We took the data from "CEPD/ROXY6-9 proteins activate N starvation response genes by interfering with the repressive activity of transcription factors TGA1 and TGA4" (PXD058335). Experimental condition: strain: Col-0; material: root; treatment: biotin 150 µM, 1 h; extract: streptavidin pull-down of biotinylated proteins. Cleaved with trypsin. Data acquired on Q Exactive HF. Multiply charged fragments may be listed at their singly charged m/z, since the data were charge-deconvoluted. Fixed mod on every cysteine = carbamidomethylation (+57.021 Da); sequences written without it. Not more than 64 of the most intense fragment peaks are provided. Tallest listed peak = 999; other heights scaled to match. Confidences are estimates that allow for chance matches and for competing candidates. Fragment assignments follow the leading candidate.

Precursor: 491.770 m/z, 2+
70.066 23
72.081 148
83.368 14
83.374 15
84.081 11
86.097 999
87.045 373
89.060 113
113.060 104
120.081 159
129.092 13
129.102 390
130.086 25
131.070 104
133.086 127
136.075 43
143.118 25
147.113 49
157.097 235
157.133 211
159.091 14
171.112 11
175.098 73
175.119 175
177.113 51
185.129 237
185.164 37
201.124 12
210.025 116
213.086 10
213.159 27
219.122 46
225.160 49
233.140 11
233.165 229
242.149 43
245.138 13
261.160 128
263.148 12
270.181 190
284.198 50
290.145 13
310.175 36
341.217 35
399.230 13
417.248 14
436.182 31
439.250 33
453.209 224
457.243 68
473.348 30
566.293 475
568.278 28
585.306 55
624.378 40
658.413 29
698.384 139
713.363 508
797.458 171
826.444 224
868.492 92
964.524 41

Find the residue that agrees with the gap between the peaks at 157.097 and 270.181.
They sit 113.084 apart, and that matches leucine or isoleucine (L/I) (residue mass 113.084).

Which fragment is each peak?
[(72.081, "immonium V"), (86.097, "immonium L/I"), (120.081, "immonium F"), (129.102, "a2"), (136.075, "immonium Y"), (157.097, "b2"), (175.119, "y1"), (185.164, "internal VL-CO"), (213.159, "internal VL"), (233.165, "internal LF-CO"), (261.160, "internal LF"), (270.181, "b3"), (290.145, "y2"), (417.248, "b4"), (436.182, "y3-NH3"), (453.209, "y3"), (566.293, "y4"), (713.363, "y5"), (826.444, "y6")]

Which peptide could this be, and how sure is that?
1. GVLFIYDR (confident, 99%)

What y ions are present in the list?
y1, y2, y3, y4, y5 and y6.